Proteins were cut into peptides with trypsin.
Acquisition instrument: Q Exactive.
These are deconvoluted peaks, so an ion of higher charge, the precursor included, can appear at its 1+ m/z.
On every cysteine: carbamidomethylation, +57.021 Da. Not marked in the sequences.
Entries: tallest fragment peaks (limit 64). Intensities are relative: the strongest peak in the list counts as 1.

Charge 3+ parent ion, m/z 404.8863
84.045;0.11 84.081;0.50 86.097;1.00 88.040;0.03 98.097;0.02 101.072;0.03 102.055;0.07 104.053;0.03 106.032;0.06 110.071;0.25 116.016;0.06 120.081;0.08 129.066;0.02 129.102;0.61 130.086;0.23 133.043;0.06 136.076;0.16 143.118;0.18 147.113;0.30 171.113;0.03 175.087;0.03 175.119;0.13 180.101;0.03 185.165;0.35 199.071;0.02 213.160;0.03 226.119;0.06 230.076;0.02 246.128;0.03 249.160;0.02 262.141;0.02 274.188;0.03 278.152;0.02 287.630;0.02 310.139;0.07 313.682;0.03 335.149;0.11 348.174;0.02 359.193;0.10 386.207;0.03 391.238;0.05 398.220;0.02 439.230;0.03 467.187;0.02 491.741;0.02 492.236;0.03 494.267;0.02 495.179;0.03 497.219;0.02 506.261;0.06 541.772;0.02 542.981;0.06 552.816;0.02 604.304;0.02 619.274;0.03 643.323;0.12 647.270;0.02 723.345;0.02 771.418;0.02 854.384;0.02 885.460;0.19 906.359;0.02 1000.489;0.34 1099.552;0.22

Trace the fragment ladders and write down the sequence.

Taking the precursor at m/z 404.8863 with its charge of 3+, we get a neutral mass of 1211.637 Da.

y series from the C-terminal end, starting value H2O + H+ (19.018):
y1 147.113: +128.095 = K
y2 278.152: +131.039 = M
y3 391.238: +113.086 = L/I
y4 506.261: +115.023 = D
y5 643.323: +137.062 = H
y6 771.418: +128.095 = K
y7 885.460: +114.042 = N
y8 1000.489: +115.029 = D
y9 1099.552: +99.063 = V
MH+ exceeds the last y ion by 113.09, corresponding to L/I

The peptide that matches is LVDNKHDLMK, with a calculated mass of 1211.633 Da. Caveat: nothing in these steps tells L from I.

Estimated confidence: 0.99
Assignments:
84.081,imm K-NH3
86.097,imm L/I
88.040,imm D
104.053,imm M
110.071,imm H
129.102,y1-H2O+
130.086,y1-NH3+
147.113,y1+
185.165,a2+
213.160,b2+
230.076,DN internal
278.152,y2+
386.207,y6++
391.238,y3+
491.741,y8-H2O++
492.236,y8-NH3++
497.219,HDLM internal
506.261,y4+
541.772,y9-NH3++
643.323,y5+
771.418,y6+
885.460,y7+
1000.489,y8+
1099.552,y9+